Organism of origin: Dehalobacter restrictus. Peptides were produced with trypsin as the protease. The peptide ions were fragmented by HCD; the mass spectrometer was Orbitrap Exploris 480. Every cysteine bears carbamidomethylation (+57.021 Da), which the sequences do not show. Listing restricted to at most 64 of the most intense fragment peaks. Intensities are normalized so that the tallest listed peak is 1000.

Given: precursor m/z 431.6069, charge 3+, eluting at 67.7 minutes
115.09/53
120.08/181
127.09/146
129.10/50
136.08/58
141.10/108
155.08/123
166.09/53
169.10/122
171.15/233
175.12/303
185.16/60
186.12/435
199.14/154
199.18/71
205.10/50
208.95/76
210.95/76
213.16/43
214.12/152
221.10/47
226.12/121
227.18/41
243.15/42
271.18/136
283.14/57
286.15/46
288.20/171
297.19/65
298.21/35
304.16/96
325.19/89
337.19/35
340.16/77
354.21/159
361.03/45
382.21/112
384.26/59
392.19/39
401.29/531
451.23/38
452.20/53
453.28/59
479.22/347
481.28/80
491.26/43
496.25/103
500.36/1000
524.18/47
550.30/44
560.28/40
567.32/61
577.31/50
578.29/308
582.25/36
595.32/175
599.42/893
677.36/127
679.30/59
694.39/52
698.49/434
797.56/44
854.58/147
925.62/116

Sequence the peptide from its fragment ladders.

The neutral mass is 1291.799 Da for the 3+ precursor at m/z 431.6069.

With water plus a proton (19.018) as the starting point, the y ladder from the C-terminus reads:
y1 175.12: +156.10 = R
y2 288.20: +113.08 = L/I
y3 401.29: +113.09 = L/I
y4 500.36: +99.07 = V
y5 599.42: +99.06 = V
y6 698.49: +99.07 = V
y7 797.56: +99.07 = V
y8 854.58: +57.02 = G
y9 925.62: +71.04 = A
From the last y ion to the whole peptide (MH+): 367.19 = a gap of unknown composition

b series, read from the N-terminus, beginning at a proton (1.007):
b2 214.12: +213.11 = a gap that may be G + R, or N + V (this step gives no order)
b? 496.25: +282.13 = a gap of unknown composition
b? 595.32: +99.07 = V
b? 694.39: +99.07 = V

Between the cleavages of b 214.12 and y 925.62, by the precursor mass: 154.07 = a gap that may be G + P (this step gives no order)

The steps fix [gap 213.11][gap 154.07]AGVVVVLLR, where a mass stands for residues that they leave open. Read L as L or I.

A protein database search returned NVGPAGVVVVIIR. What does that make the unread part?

Gap 213.11 -> NV (213.111)
Gap 154.07 -> GP (154.074)
The whole peptide comes to 1291.798 Da, against 1291.799 measured.

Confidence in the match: almost certain
Identified fragments: y4 500.36 | y5 599.42 | y3 401.29 | a2 186.12 | y6 698.49 | b6-NH3 479.22 | b7-NH3 578.29 | y1 175.12 | internal VV-CO 171.15 | b7 595.32 | y2 288.20 | internal VV 199.14 | b2 214.12 | y8 854.58 | internal GP-CO 127.09 | y2-NH3 271.18 | b8-NH3 677.36 | internal GP 155.08 | internal PA 169.10 | internal GPA 226.12 | y9 925.62 | internal PA-CO 141.10 | b6 496.25 | internal VGPA 325.19 | internal II-CO 199.18 | a7 567.32 | internal VI-CO 185.16 | y3-NH3 384.26 | internal GPAG 283.14 | b8 694.39 | b7-H2O 577.31 | y7 797.56 | internal VI 213.16 | a3 243.15 | internal II 227.18 | internal VVV 298.21